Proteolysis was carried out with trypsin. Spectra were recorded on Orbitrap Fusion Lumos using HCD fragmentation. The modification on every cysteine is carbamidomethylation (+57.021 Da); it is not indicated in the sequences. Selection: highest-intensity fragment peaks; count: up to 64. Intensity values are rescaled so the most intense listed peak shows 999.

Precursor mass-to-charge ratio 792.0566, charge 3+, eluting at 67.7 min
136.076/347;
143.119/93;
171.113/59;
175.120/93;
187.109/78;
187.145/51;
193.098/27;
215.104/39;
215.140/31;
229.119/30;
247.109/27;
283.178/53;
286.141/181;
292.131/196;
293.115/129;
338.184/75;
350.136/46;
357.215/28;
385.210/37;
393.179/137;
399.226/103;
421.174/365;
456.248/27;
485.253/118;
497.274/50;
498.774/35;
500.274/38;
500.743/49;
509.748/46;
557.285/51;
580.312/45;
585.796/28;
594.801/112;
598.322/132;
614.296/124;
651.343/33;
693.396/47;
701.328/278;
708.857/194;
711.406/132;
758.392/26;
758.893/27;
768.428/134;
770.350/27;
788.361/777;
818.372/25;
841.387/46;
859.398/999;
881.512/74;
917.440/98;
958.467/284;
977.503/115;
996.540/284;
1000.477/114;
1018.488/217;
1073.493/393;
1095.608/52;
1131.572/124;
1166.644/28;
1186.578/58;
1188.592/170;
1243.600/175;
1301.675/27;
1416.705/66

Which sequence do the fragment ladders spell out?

Precursor: m/z 792.0566; charge: 3+; neutral mass: 2373.148 Da.

Beginning at water plus a proton (19.018), read the y ions from the C-terminus:
y1 175.120: +156.102 = R
y2 338.184: +163.064 = Y
y3 485.253: +147.069 = F
y4 614.296: +129.043 = E
y5 701.328: +87.032 = S
y6 788.361: +87.033 = S
y7 859.398: +71.037 = A
y8 958.467: +99.069 = V
y9 1073.493: +115.026 = D
y10 1186.578: +113.085 = L/I
y11 1243.600: +57.022 = G
MH+ - last y ion: 1130.56 = a stretch of undetermined residues

The b-ion series, read from the N-terminus, with a start of 1.007 (one proton):
b? 292.131: +291.124 = maybe Q + Y; order not shown
b? 421.174: +129.043 = E
b? 818.372: +397.198 = a stretch of undetermined residues
b? 917.440: +99.068 = V
b? 1018.488: +101.048 = T
b? 1131.572: +113.084 = L/I
b? 1188.592: +57.020 = G
b? 1301.675: +113.083 = L/I
b? 1416.705: +115.030 = D

Together the steps give [291.124]E[397.198]VTLGLDVASSEFYR, with each open stretch written as its mass. L stands for leucine or isoleucine, which have the same mass.

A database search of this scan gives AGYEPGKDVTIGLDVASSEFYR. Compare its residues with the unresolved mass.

291.124 = AGY (calculated 291.122)
397.198 = PGKD (calculated 397.196)
Its calculated mass is 2373.149 Da, and the precursor gives 2373.148.

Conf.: 0.99
Peaks accounted for: 136.08 imm. Y, 143.12 int(IG-CO), 171.11 int(IG), 175.12 y1, 187.11 int(DV-CO), 187.15 int(TI-CO), 215.10 int(DV), 215.14 int(TI), 229.12 int(LD), 283.18 int(PGK), 286.14 int(GLD), 292.13 b3, 293.12 int(YE), 338.18 y2, 350.14 int(GYE), 385.21 int(GLDV), 393.18 a4, 399.23 int(IGLD), 421.17 b4, 485.25 y3, 497.27 int(PGKDV), 500.74 b10-H2O^2, 509.75 b10^2, 557.29 b11-H2O^2, 585.80 b12-H2O^2, 594.80 b12^2, 598.32 int(PGKDVT), 614.30 y4, 651.34 b13^2, 701.33 y5, 708.86 b14^2, 758.39 b15^2, 758.89 b15^2 isotope, 770.35 y6-H2O, 788.36 y6, 818.37 b8, 841.39 y7-H2O, 859.40 y7, 917.44 b9, 958.47 y8, 977.50 y18^2, 1000.48 b10-H2O, 1018.49 b10, 1073.49 y9, 1131.57 b11, 1186.58 y10, 1188.59 b12, 1243.60 y11, 1301.68 b13, 1416.71 b14